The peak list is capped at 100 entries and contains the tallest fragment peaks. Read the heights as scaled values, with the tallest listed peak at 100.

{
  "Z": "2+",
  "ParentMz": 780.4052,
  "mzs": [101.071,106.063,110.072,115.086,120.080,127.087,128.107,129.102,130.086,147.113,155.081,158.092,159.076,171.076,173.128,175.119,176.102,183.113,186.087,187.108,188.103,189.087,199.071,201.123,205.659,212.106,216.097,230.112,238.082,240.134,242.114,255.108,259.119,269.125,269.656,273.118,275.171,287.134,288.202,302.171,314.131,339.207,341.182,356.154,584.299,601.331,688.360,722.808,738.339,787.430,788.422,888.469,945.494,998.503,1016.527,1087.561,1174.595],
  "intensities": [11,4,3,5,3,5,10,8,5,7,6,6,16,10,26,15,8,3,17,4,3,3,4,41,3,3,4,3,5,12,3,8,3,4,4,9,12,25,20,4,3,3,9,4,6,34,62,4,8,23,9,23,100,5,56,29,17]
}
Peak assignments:
175.119,y1 +R
288.202,y2 +I
601.331,y5 +PSE
688.360,y6 +S
787.430,y7 +V
888.469,y8 +T
945.494,y9 +G
1016.527,y10 +A
1087.561,y11 +A
1174.595,y12 +S
201.123,b2 +VT
158.092,y1-NH3
584.299,y5-NH3
183.113,b2-H2O
240.134,b3-H2O
173.128,a2
159.076,int TG
186.087,int GQ
187.108,int VS
188.103,int QS-CO
216.097,int QS
230.112,int SAA
255.108,int GQS-H2O
269.125,int TGQ-H2O
273.118,int GQS
287.134,int TGQ
314.131,int PSE
101.071,imm(Q)
Best hit: VTGQSAAGTVSPSEIR (99%)
Mods: none; Molecular formula: C64H110N20O25; Monoisotopic mass: 1558.7951 Da; Precursor mass error: +0.5 ppm; Intensity explained: 79%; Bond coverage: 11 of 15; Neutral mass: 1558.796 Da

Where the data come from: Cleaved with trypsin. What were the spectra measured on? Q Exactive. Note that fragments of known charge are reported as if singly charged.